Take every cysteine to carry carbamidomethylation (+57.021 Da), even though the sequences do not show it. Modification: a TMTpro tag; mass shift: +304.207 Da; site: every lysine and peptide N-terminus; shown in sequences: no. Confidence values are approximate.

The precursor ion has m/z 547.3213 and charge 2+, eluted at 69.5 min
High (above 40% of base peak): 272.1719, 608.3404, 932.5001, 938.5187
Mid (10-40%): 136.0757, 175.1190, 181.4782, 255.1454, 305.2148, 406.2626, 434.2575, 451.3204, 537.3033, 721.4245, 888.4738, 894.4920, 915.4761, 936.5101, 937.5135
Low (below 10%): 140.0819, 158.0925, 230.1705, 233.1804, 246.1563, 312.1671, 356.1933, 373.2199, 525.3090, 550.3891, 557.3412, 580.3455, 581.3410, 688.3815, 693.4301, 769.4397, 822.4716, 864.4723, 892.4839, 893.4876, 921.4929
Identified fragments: 175.1190 = y1 | 272.1719 = y2 | 373.2199 = y3 | 557.3412 = y5 | 688.3815 = y6 | 406.2626 = b1 | 537.3033 = b2 | 608.3404 = b3 | 721.4245 = b4 | 822.4716 = b5 | 158.0925 = y1-NH3 | 255.1454 = y2-NH3 | 356.1933 = y3-NH3 | 580.3455 = a3 | 693.4301 = a4 | 305.2148 = tag ion
Sequences that fit:
1) TMAITPR (secure)
Elemental formula: C41[13C]7H85N11[15N]2O13S
Calculated monoisotopic mass: 1092.6286 Da
Error: -0.5 ppm
Intensity explained: 43%
Bond coverage: 6 of 6
Neutral mass: 1092.628 Da
Residues the ladder does not order: none

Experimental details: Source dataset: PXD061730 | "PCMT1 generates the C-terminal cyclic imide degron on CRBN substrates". The study covers Homo sapiens and Mus musculus. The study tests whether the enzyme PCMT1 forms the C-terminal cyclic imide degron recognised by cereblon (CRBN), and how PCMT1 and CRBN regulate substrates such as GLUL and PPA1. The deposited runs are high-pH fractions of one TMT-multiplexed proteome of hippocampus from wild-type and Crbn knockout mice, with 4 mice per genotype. Sample conditions: run type: fraction series; material: hippocampus; tmt channels: wild type and Crbn knockout mice (4 each); fraction: 14. Digestion enzyme: trypsin. Peptides were fragmented with HCD and the spectra were recorded on Orbitrap Eclipse.